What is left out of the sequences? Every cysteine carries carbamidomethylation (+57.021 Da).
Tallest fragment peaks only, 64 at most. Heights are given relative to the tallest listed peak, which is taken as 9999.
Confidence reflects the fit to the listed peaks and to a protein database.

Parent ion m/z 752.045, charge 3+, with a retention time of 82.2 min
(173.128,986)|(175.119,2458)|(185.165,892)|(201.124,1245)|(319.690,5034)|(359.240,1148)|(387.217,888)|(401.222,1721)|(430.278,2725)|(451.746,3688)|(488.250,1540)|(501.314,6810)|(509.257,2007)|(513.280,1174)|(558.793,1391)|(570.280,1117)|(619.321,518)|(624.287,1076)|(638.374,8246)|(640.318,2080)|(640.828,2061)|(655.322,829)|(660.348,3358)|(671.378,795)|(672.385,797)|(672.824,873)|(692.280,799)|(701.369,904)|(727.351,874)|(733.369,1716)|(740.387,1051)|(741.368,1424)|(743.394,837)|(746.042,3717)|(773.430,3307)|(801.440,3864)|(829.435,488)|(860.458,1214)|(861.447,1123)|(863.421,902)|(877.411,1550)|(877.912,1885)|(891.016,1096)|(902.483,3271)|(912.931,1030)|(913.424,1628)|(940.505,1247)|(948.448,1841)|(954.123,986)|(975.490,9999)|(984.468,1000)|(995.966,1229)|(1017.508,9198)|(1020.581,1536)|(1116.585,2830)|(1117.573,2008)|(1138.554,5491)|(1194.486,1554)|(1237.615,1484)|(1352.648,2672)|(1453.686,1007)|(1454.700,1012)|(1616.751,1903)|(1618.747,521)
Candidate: NRELFISDYVDTYHAAALR
Certainty: confident, 99%
Other candidates: none close
Calculated monoisotopic mass: 2253.1178 Da; Protein match: Arginine-glutamic acid dipeptide repeats protein (RERE, Q9P2R6); Residues: 224-242; Stretches of unproven order: N1-L4, A17-L18
Identified fragments: 173.128 [int(IS-CO)], 175.119 [y1], 201.124 [int(IS)], 319.690 [y6^2], 359.240 [y3], 387.217 [b6^2], 401.222 [y7^2], 430.278 [y4], 451.746 [y8^2], 488.250 [b8^2], 501.314 [y5], 509.257 [y9^2], 513.280 [b4], 558.793 [y10^2], 619.321 [b10^2], 638.374 [y6], 640.318 [y11^2], 660.348 [b5], 727.351 [b12^2], 746.042 [precursor-H2O^3], 773.430 [b6], 801.440 [y7], 860.458 [b7], 877.411 [b14^2], 877.912 [b14^2+i], 902.483 [y8], 912.931 [b15^2], 948.448 [b16^2], 975.490 [b8], 1017.508 [y9], 1116.585 [y10], 1138.554 [b9], 1237.615 [b10], 1352.648 [b11], 1453.686 [b12], 1454.700 [b12+i], 1616.751 [b13]

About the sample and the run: Species: Homo sapiens. Experimental condition: strain: U2OS; treatment: hydroxyurea; time: 2 h; extract: His10-SUMO-2 conjugate purification (denaturing). Digestion of the proteins employed trypsin. The fragments were produced by HCD.